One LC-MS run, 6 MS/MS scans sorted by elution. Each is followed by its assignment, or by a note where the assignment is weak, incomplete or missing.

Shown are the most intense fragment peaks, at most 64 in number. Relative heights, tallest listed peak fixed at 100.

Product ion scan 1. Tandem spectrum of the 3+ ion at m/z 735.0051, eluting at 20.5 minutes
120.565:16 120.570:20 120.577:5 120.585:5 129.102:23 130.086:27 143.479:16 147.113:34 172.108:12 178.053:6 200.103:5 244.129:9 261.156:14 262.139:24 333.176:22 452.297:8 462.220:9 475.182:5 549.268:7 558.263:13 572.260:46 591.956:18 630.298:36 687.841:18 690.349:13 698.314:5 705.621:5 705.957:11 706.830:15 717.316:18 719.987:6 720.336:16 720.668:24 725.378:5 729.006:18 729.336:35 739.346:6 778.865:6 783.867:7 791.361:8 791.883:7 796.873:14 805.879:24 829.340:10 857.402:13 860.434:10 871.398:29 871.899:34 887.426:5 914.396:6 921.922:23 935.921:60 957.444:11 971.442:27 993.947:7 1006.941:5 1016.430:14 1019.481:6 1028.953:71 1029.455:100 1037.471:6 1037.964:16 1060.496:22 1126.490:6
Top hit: (+57.02)-AADDRNETGRPATPTMEADK, toss-up / AADD(+57.02)RNETGRPATPTMEADK, long shot / AAD(+57.02)DRNETGRPATPTMEADK, long shot
These differ only in where the modification sits.
Neutral mass: 2201.993 Da
Fragment annotation (best match): 147.11 is y1 | 262.14 is y2 | 333.18 is y3 | 462.22 is y4 | 791.36 is y7 | 1060.50 is y10 | 687.84 is y13^2+ | 887.43 is y16^2+ | 630.30 is y17^3+ | 200.10 is b2 | 829.34 is b7 | 572.26 is b10^2+ | 706.83 is b13^2+ | 805.88 is b15^2+ | 871.40 is b16^2+ | 935.92 is b17^2+ | 971.44 is b18^2+ | 1028.95 is b19^2+ | 129.10 is y1-H2O | 130.09 is y1-NH3 | 244.13 is y2-H2O | 993.95 is y18-NH3^2+ | 1029.46 is y19-NH3^2+ | 1126.49 is b10-NH3 | 698.31 is b13-NH3^2+ | 796.87 is b15-H2O^2+ | 172.11 is a2 | 729.01 is precursor-H2O^3+ | 729.34 is precursor-NH3^3+ | 871.90 is b16^2+ isotope

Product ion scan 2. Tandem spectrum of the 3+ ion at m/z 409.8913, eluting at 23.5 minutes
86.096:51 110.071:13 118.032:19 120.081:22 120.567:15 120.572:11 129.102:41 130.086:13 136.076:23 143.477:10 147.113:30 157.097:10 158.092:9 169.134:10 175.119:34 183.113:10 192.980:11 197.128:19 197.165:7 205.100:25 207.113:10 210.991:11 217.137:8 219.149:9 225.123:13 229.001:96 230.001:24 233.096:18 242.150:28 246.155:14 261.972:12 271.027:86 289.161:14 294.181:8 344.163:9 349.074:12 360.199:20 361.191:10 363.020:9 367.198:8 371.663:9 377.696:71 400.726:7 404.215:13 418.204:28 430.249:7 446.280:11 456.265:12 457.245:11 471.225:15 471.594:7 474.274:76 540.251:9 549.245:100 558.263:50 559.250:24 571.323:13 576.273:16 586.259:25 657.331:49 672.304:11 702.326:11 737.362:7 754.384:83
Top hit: KTMIPVSE(-18.01)NAR, likely / KTMIPVS(-18.01)ENAR, long shot
These differ only in where the modification sits.
Organism: Caenorhabditis elegans
Neutral mass: 1226.652 Da
Fragment annotation (best match): 175.12 is y1 | 246.16 is y2 | 360.20 is y3 | 558.26 is y5 | 657.33 is y6 | 754.38 is y7 | 377.70 is y7^2+ | 361.19 is b3 | 474.27 is b4 | 571.32 is b5 | 158.09 is y1-NH3 | 540.25 is y5-H2O | 737.36 is y7-NH3 | 344.16 is b3-NH3 | 456.27 is b4-H2O | 457.25 is b4-NH3 | 446.28 is a4 | 404.22 is precursor-NH3^3+ | 86.10 is imm. L/I

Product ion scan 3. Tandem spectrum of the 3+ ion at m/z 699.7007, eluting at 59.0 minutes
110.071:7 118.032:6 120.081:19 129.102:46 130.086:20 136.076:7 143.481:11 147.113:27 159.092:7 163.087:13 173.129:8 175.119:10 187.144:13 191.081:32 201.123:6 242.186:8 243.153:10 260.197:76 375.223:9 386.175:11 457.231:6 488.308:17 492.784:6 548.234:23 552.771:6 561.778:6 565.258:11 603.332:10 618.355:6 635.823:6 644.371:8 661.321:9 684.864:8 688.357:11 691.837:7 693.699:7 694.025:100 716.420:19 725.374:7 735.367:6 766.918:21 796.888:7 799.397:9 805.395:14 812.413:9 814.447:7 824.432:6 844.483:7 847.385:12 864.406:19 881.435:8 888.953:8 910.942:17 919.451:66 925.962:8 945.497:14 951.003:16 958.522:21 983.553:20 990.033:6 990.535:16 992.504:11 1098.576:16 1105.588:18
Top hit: no confident match
Neutral mass: 2096.080 Da

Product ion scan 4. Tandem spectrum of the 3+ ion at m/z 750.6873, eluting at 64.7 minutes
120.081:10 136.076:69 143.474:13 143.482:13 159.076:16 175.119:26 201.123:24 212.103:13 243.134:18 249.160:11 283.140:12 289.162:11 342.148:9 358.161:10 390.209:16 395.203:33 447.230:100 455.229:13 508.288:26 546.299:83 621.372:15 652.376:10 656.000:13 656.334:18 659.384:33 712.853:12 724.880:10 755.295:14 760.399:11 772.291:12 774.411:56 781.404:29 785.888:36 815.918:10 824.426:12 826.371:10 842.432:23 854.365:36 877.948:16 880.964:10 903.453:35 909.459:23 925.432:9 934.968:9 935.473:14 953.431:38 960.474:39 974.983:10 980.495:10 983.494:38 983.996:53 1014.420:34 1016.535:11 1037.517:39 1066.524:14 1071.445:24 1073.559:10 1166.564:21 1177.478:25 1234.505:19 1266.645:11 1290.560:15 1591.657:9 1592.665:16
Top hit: NPNEEGMLEYIE(+57.02)DIVGTNR, long shot
Neutral mass: 2249.040 Da
Fragment annotation: 175.12 is y1 | 289.16 is y2 | 390.21 is y3 | 447.23 is y4 | 546.30 is y5 | 659.38 is y6 | 774.41 is y7 | 960.47 is y8 | 1073.56 is y9 | 212.10 is b2 | 772.29 is b7 | 1014.42 is b9 | 1177.48 is b10 | 1290.56 is b11 | 1591.66 is b13 | 136.08 is imm. Y | 1592.67 is b13 isotope

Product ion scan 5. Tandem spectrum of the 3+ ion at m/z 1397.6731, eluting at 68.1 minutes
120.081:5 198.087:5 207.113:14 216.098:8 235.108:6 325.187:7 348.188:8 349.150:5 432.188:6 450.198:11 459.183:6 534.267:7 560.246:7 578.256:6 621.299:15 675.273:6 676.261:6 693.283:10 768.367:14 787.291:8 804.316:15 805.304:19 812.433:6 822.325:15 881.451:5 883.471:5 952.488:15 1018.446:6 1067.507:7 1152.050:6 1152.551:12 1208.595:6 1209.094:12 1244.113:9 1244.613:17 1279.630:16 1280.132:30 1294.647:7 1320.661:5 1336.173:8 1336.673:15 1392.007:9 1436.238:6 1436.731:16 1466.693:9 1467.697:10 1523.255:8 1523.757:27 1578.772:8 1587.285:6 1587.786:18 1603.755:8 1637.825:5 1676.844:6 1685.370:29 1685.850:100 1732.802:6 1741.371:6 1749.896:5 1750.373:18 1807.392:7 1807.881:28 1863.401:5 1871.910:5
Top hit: SFNTQDEPVQC(+71.04)SLIAALTDIQIEHGDQVDALFSWNSK, very likely
Chemical formula: C183H280N48O63S
Cleavages seen: 25 of 36
Organism: Caenorhabditis elegans
Neutral mass: 4189.997 Da
Order taken from the database: S1-F2, P8-V9, S12-L13, T18-I22, G25-D26, Q27-V28, N35-K37
Fragment annotation: 348.19 is y3 | 534.27 is y4 | 621.30 is y5 | 768.37 is y6 | 881.45 is y7 | 952.49 is y8 | 1067.51 is y9 | 1294.65 is y11 | 1466.69 is y13 | 1603.76 is y14 | 1732.80 is y15 | 1152.05 is y20^2+ | 1208.60 is y21^2+ | 1244.11 is y22^2+ | 1279.63 is y23^2+ | 1336.17 is y24^2+ | 1436.24 is y26^2+ | 1523.26 is y27^2+ | 1587.29 is y28^2+ | 1807.39 is y32^2+ | 235.11 is b2 | 349.15 is b3 | 450.20 is b4 | 578.26 is b5 | 693.28 is b6 | 822.33 is b7 | 1018.45 is b9 | 1578.77 is y28-NH3^2+ | 1676.84 is y30-NH3^2+ | 432.19 is b4-H2O | 560.25 is b5-H2O | 675.27 is b6-H2O | 676.26 is b6-NH3 | 804.32 is b7-H2O | 805.30 is b7-NH3 | 207.11 is a2 | 1392.01 is precursor-NH3^3+ | 198.09 is NT-H2O internal | 216.10 is NT internal | 325.19 is PVQ internal | 459.18 is NTQD internal | 120.08 is imm. F | 1152.55 is y20^2+ isotope | 1209.09 is y21^2+ isotope | 1244.61 is y22^2+ isotope | 1280.13 is y23^2+ isotope | 1336.67 is y24^2+ isotope | 1436.73 is y26^2+ isotope | 1467.70 is y13 isotope | 1523.76 is y27^2+ isotope | 1587.79 is y28^2+ isotope

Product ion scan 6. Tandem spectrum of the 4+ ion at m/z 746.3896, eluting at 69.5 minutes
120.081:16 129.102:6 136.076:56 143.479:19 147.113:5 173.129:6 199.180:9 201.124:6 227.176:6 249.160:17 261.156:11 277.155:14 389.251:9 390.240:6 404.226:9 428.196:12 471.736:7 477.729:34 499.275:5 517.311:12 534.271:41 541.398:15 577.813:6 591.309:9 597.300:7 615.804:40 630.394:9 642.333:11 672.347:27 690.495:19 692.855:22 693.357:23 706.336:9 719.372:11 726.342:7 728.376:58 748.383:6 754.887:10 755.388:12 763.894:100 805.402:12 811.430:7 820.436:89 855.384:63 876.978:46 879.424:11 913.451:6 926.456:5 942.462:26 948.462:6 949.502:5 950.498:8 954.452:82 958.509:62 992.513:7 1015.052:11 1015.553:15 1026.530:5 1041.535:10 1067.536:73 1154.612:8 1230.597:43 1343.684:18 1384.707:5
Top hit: no confident match
Neutral mass: 2981.529 Da

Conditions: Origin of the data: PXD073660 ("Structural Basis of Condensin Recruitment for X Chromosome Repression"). The sample derives from Caenorhabditis elegans. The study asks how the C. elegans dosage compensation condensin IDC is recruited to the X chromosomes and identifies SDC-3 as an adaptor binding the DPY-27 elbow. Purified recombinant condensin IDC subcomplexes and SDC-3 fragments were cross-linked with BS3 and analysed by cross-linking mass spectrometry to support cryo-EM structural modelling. The sample: treatment: BS3 cross-linking; dose: 0.5 mM BS3; extract: in-gel trypsin digest of cross-linked bands. Cleaved with trypsin. Acquisition instrument: Orbitrap Ascend.